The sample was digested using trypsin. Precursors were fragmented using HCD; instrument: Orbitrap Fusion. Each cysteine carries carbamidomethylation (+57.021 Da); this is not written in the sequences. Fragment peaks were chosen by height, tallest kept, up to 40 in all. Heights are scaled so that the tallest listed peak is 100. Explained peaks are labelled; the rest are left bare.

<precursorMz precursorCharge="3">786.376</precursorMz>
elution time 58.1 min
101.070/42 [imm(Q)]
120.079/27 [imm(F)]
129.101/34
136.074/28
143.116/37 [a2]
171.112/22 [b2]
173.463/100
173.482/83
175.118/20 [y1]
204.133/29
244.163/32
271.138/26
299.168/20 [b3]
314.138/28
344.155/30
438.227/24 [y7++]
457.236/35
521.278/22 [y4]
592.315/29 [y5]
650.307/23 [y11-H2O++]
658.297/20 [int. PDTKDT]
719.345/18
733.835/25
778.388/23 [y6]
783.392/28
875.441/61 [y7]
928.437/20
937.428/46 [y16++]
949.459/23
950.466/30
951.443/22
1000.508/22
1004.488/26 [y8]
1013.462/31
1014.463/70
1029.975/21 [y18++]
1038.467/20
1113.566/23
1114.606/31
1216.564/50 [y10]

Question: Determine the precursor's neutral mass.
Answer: 2356.106 Da, the result of (m/z minus 1.00728) times 3.

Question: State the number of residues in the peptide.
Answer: The peptide is 21 residues long.

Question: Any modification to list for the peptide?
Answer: None to report.

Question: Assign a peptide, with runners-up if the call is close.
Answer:
1. AVQGQPDTKDTPDEPWAFQAR - 99%

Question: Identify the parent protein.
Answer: TNase-like domain-containing protein (ROHU_026652, A0A498MKL8), residues 41 to 61; number of other genes with the same peptide: 1.

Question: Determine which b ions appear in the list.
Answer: b2 and b3.